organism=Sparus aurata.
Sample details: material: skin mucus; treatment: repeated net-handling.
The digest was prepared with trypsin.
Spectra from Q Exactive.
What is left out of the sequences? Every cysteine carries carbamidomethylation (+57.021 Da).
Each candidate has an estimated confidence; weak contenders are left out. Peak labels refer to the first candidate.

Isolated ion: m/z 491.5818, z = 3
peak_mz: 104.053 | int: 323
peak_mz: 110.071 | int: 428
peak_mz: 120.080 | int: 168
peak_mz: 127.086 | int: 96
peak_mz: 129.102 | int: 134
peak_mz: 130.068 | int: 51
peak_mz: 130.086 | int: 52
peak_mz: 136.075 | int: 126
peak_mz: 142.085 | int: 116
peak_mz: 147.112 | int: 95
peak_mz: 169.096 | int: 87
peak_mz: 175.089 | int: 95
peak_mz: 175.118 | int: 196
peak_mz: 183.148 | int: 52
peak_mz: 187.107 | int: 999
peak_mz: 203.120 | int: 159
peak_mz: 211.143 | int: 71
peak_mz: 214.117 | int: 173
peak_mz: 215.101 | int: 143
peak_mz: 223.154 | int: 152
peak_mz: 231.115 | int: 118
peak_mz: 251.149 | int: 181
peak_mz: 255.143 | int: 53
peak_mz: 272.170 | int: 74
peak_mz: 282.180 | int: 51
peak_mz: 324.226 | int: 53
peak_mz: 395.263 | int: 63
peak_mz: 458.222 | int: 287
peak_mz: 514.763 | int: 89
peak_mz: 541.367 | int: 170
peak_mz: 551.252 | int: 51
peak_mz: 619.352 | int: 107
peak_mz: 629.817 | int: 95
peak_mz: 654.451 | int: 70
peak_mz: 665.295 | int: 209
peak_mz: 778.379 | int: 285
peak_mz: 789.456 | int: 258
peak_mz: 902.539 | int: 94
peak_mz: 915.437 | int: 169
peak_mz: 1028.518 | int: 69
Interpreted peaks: y1+ +R (175.118), y4+ +NFD (551.252), y5+ +N (665.295), y6+ +I (778.379), y7+ +H (915.437), y7++ (458.222), y8+ +L (1028.518), y8++ (514.763), y10++ +MV (629.817), b2+ +DV (215.101), a2+ (187.107), int VM-CO (203.120), int LH-CO (223.154), int VM (231.115), int LH (251.149), Imm-M (104.053), Imm-H (110.071), Imm-F (120.080)
Rank 1: DVMVLHINNFDR (confidence 0.99)
Formula: C64H101N19O19S
Error: -0.4 ppm
Bonds covered: 7 of 11
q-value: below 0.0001
Protein's organism: Sparus aurata
Neutral mass: 1471.724 Da